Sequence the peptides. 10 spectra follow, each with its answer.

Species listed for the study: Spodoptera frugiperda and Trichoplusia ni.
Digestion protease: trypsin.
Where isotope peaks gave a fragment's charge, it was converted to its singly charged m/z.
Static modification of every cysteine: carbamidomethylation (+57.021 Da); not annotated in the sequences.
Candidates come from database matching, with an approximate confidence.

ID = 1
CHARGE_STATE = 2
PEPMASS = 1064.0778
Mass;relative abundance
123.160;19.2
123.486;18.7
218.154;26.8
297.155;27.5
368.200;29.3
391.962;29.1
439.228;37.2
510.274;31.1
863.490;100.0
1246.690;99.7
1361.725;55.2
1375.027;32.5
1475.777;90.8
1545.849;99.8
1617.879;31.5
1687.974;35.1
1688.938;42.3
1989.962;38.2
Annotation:
  863.490 y9
  1246.690 y14
  1361.725 y15
  1545.849 y17
  297.155 b4
  368.200 b5
  439.228 b6
  510.274 b7
Proposed peptide: AAGPAAAAALDALGAAPAAALGHAR isolated at M+1 - strong, 90%
Mods: none

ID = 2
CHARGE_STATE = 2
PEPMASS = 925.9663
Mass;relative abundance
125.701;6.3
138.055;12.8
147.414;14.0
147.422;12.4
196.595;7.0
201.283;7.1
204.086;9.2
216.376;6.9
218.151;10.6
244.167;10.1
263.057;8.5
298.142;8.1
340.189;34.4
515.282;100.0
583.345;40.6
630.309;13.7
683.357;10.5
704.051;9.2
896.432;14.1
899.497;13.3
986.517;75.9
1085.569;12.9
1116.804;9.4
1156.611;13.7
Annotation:
  218.151 y2
  515.282 y5
  630.309 y6
  899.497 y9
  986.517 y10
  1085.569 y11
  1156.611 y12
  298.142 internal PAE
Proposed peptide: SSITSM[Oxidation]AAVSGLVDPAEAK isolated at M+1 - strong, 90%
Mods: oxidation on M6

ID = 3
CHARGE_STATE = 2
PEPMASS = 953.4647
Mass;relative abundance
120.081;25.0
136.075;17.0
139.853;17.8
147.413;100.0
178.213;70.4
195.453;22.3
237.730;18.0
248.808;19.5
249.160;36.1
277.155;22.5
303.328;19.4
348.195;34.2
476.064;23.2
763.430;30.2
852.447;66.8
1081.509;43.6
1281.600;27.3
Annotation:
  852.447 y7
  1081.509 y9
  277.155 b2
  348.195 b3
  249.160 a2
  120.081 immonium F
  136.075 immonium Y
Proposed peptide: YIAFETVNDGIFVCTR isolated at M+1 - strong, 85%; or another sequence or form - very weak, 15%
Mods: only the fixed ones

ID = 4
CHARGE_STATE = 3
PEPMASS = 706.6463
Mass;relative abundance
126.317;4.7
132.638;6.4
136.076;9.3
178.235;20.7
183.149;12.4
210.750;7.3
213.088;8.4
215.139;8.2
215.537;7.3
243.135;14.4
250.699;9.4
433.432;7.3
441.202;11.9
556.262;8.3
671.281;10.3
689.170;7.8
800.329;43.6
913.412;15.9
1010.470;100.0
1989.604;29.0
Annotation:
  556.262 y4
  671.281 y5
  800.329 y6
  913.412 y7
  1010.470 y8
  243.135 b2
  215.139 a2
  213.088 internal PD
  441.202 internal PDLD
  136.076 immonium Y
Proposed peptide: LEYPDLDTCPLEDYSMR isolated at M+1 - strong, 90%
Mods: only the fixed ones

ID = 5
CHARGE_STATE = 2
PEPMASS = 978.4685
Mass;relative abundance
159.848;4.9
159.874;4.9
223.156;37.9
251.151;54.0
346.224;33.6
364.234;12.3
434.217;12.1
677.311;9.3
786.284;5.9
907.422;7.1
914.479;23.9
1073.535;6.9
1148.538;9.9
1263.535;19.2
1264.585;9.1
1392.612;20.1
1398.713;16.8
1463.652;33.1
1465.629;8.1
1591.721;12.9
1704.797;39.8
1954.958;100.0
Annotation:
  434.217 y3
  677.311 y6
  1148.538 y10
  1392.612 y12
  1463.652 y13
  1591.721 y14
  1704.797 y15
  251.151 b2
  364.234 b3
  346.224 b3-H2O
  223.156 a2
Proposed peptide: HLIQAEDELTQAGDMQR isolated at M+1 - strong, 90%
Mods: none

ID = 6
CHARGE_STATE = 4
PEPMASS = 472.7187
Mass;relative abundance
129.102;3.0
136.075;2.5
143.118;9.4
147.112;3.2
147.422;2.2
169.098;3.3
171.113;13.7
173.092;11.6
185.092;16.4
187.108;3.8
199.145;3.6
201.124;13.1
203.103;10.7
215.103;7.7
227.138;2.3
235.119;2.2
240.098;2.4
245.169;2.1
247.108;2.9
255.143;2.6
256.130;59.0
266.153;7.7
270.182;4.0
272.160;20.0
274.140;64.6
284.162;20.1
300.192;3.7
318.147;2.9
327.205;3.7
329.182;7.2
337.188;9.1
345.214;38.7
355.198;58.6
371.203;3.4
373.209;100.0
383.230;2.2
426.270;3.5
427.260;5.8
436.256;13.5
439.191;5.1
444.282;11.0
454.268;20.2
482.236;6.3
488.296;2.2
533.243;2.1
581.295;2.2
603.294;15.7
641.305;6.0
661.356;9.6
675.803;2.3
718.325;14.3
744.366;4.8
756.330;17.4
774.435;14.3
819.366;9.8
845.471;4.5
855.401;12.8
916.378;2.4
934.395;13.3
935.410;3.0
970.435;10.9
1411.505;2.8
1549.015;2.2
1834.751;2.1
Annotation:
  147.112 y1
  371.203 y3
  603.294 y5
  718.325 y6
  819.366 y7
  934.395 y8
  675.803 y12++
  215.103 b2
  855.401 b8
  129.102 y1-H2O
  916.378 y8-H2O
  187.108 a2
  274.140 a3
  318.147 internal PGY
  439.191 internal N[Deamidated]SVH
  136.075 immonium Y
Proposed peptide: VN[Deamidated]SVHPGYVDTDMTSHK - strong, 90%
Mods: deamidation on N2

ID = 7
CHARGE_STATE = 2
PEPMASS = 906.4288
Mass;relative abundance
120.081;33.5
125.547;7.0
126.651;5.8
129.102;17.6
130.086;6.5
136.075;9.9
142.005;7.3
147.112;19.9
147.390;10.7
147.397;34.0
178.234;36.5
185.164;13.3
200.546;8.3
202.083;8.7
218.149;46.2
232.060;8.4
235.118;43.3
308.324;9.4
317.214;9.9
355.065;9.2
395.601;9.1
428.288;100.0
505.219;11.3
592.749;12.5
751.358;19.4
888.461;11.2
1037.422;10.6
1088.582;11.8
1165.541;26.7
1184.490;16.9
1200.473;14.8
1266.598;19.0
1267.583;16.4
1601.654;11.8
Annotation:
  147.112 y1
  218.149 y2
  317.214 y3
  1165.541 y10
  1266.598 y11
  1200.473 b10
  129.102 y1-H2O
  130.086 y1-NH3
  120.081 immonium F
  136.075 immonium Y
Proposed peptide: FYPHTHNMDGFFVAK isolated at M+1 - strong, 85%; or another sequence or form - very weak, 15%
Mods: none

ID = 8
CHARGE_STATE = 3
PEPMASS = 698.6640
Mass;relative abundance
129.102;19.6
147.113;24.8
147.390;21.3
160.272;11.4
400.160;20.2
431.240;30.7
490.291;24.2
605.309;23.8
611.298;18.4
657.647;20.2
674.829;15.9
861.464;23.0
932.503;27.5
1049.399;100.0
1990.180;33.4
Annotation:
  147.113 y1
  490.291 y4
  605.309 y5
  861.464 y8
  431.240 y8++
  932.503 y9
  611.298 y16+++
  400.160 b3
  1049.399 b8
  129.102 y1-H2O
Proposed peptide: DFHYNEQDLAAGKN[Deamidated]EITK - strong, 85%; or another sequence or form - very weak, 15%
Mods: deamidation on N14

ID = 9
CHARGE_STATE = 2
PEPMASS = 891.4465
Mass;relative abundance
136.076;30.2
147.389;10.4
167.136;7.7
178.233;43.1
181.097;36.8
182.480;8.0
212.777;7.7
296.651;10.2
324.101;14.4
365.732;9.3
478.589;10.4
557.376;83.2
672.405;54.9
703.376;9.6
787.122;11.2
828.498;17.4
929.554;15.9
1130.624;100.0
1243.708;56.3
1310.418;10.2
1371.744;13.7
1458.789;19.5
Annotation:
  557.376 y5
  672.405 y6
  828.498 y8
  929.554 y9
  1130.624 y11
  1243.708 y12
  1371.744 y13
  1458.789 y14
  324.101 b2
  136.076 immonium Y
Proposed peptide: YCSQLSNTGVN[Deamidated]GLVLR - very strong, 99%
Mods: deamidation on N11

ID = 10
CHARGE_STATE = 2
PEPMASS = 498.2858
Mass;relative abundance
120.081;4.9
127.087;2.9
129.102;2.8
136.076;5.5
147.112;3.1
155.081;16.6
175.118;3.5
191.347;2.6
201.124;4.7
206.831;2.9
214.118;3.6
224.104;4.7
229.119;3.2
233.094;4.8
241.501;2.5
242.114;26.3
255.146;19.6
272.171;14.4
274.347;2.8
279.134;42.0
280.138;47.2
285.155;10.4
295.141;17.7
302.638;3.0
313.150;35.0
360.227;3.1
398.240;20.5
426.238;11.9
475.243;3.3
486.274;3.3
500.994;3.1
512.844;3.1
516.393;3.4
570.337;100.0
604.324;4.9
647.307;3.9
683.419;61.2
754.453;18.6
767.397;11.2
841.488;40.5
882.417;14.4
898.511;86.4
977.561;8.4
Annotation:
  175.118 y1
  272.171 y2
  570.337 y6
  683.419 y7
  754.453 y8
  841.488 y9
  898.511 y10
  155.081 b2
  242.114 b3
  313.150 b4
  426.238 b5
  255.146 y2-NH3
  224.104 b3-H2O
  295.141 b4-H2O
  127.087 a2
  214.118 a3
  285.155 a4
  398.240 a5
Proposed peptide: PGSALAGAVPR - very strong, 99%
Mods: none